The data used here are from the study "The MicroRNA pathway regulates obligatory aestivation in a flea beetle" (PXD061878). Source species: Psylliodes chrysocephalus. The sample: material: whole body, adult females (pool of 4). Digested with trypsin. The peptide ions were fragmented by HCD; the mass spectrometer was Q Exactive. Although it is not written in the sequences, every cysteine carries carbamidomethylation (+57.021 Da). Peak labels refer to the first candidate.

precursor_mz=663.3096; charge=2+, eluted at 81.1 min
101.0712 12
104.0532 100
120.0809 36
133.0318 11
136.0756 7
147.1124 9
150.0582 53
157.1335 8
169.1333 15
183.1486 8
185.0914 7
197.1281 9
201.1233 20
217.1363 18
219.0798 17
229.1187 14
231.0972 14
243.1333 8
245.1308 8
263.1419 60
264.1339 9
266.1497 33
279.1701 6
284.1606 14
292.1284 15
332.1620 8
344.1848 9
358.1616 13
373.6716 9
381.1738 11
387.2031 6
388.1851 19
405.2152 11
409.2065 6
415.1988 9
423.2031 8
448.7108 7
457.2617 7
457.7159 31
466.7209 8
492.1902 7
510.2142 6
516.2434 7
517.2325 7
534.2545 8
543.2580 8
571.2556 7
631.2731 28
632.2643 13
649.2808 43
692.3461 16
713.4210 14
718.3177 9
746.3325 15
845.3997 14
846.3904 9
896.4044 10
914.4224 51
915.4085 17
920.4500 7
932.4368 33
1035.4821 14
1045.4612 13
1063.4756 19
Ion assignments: 101.0712 a1 | 104.0532 immonium M | 136.0756 immonium Y | 150.0582 y1 | 169.1333 internal PV-CO | 197.1281 internal PV | 219.0798 internal SM | 243.1333 internal LE | 245.1308 y2-H2O | 263.1419 y2 | 264.1339 a2 | 266.1497 internal PVS-H2O | 284.1606 internal PVS | 292.1284 b2 | 332.1620 internal SMI | 358.1616 internal LED | 387.2031 b3-H2O | 388.1851 b3-NH3 | 405.2152 b3 | 415.1988 internal PVSM | 516.2434 b4-H2O | 517.2325 b4-NH3 | 534.2545 b4 | 631.2731 b5-H2O | 649.2808 b5 | 746.3325 b6 | 845.3997 b7 | 914.4224 b8-H2O | 915.4085 b8-NH3 | 932.4368 b8 | 1035.4821 a9 | 1045.4612 b9-H2O | 1063.4756 b9
Peptide call: QYLEDPVSMIM (prob. 99%)
Mods: none
Molecular formula: C58H92N12O19S2
Theoretical neutral mass: 1324.6043 Da
Error: +0.3 ppm
Share of listed intensity explained: 66%
Cleavages seen: 9 of 10
Protein's organism: Psylliodes chrysocephalus
Precursor neutral mass: 1324.605 Da
Residues the ladder does not order: Q1-Y2